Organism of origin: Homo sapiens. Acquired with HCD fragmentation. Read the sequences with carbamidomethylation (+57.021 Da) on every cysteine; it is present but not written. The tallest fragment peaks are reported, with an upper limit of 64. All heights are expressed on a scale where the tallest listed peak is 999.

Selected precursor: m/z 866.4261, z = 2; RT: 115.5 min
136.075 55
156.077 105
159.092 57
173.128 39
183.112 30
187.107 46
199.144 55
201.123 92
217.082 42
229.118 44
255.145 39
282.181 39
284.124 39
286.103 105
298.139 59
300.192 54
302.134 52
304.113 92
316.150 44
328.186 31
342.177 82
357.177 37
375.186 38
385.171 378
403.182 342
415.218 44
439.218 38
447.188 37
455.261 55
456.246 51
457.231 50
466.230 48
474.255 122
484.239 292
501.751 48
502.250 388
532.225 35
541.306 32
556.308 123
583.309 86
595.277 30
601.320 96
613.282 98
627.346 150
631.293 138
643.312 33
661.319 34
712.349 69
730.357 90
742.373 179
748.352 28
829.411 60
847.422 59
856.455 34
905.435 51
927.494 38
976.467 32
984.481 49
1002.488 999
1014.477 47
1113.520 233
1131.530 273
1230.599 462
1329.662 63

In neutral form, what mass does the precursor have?
Taking the proton mass 1.00728 off the m/z and then multiplying by 2 gives 1730.838 Da.

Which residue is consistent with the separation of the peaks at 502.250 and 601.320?
The separation is 99.070, consistent with valine (V) at residue mass 99.068.

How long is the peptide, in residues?
Peptide length = 16 residues.

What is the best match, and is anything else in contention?
- VSDTVVEPYN[Deamidated]ATLSVH [99%]

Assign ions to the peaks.
y1 at 156.077, y2 at 255.145, y3 at 342.177, y4 at 455.261, y5 at 556.308, y6 at 627.346, y7 at 742.373, y8 at 905.435, y9 at 1002.488, y9++ at 501.751, y10 at 1131.530, y11 at 1230.599, y12 at 1329.662, b2 at 187.107, b3 at 302.134, b4 at 403.182, b5 at 502.250, b6 at 601.320, b7 at 730.357, y9-H2O at 984.481, y10-H2O at 1113.520, b3-H2O at 284.124, b4-H2O at 385.171, b5-H2O at 484.239, b6-H2O at 583.309, b7-H2O at 712.349, a4 at 375.186, a5 at 474.255, TV-CO internal at 173.128, TV-H2O internal at 183.112, VV internal at 199.144, TV internal at 201.123, DT internal at 217.082, VE internal at 229.118, TVV-H2O internal at 282.181, SDT-H2O internal at 286.103, DTV-H2O internal at 298.139, TVV internal at 300.192, SDT internal at 304.113, DTV internal at 316.150, VVE internal at 328.186, DTVV internal at 415.218, PYN[Deamidated]A internal at 447.188, PYN[Deamidated]ATL internal at 661.319, immonium Y at 136.075

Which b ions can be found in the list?
b2, b3, b4, b5, b6 and b7.